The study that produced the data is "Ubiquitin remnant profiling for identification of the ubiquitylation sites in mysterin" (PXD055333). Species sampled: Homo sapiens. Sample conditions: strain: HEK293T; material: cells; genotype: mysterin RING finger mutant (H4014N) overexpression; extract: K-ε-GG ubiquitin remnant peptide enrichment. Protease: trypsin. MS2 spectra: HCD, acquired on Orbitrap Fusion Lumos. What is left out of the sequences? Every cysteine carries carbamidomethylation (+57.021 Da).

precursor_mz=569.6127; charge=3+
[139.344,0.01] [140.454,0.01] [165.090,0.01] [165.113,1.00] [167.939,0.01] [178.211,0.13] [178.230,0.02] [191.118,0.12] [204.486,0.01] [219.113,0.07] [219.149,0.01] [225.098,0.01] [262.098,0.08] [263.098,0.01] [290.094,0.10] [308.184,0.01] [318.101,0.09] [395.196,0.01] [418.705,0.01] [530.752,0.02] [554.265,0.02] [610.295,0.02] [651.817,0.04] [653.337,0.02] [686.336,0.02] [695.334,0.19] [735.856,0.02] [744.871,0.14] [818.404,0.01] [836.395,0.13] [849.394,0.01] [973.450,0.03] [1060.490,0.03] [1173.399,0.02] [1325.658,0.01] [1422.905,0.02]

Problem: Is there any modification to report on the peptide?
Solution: Yes, it carries a diglycine remnant of ubiquitin on K5.

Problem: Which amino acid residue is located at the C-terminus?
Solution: R (arginine).

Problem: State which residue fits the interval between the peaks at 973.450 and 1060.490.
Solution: For a gap of 87.040, the match is serine (S), with residue mass 87.032.

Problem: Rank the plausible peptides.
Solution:
  AFVSK(+114.04)SHPEFSSNR [almost certain]

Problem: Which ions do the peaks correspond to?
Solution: 610.295 (y5); 836.395 (y7); 418.705 (y7++); 973.450 (y8); 1060.490 (y9); 530.752 (y9++); 651.817 (y10++); 695.334 (y11++); 744.871 (y12++); 818.404 (y13++); 219.113 (b2); 686.336 (y11-H2O++); 735.856 (y12-H2O++); 191.118 (a2)

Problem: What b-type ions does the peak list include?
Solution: b2.

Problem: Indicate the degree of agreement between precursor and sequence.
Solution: The expected m/z is 569.6130, making the error -0.6 ppm.

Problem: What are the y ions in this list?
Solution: y5, y7, y8, y9, y10, y11, y12 and y13.